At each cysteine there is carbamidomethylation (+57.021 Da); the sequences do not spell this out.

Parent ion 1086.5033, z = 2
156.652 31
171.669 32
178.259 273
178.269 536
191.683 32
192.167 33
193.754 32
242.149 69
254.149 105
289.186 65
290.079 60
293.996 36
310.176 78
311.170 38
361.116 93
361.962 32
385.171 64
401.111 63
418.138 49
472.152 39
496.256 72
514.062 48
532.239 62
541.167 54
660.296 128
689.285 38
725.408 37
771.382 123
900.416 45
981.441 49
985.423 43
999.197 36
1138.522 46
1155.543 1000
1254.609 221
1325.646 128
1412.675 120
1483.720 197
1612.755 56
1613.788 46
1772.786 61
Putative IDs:
- GTLQCEASAVPSAEFQWYK	high, 99%
Mods: only the fixed ones; Formula: C97H142N24O31S; Monoisotopic mass: 2170.9994 Da; Intensity explained: 64%
What each peak is:
310.176 → y2 +YK
496.256 → y3 +W
771.382 → y5 +FQ
900.416 → y6 +E
1155.543 → y9 +PSA
1254.609 → y10 +V
1325.646 → y11 +A
1412.675 → y12 +S
1483.720 → y13 +A
1612.755 → y14 +E
1772.786 → y15 +C
689.285 → b6
1138.522 → y9-NH3
254.149 → b3-H2O
242.149 → int LQ
290.079 → int CE
361.116 → int CEA
385.171 → int PSAE
418.138 → int QCE
532.239 → int PSAEF
660.296 → int PSAEFQ

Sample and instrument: Sample details: organism: Papio (baboon). enzyme=trypsin. Fragmentation was carried out by HCD, with Orbitrap Fusion Lumos as the instrument.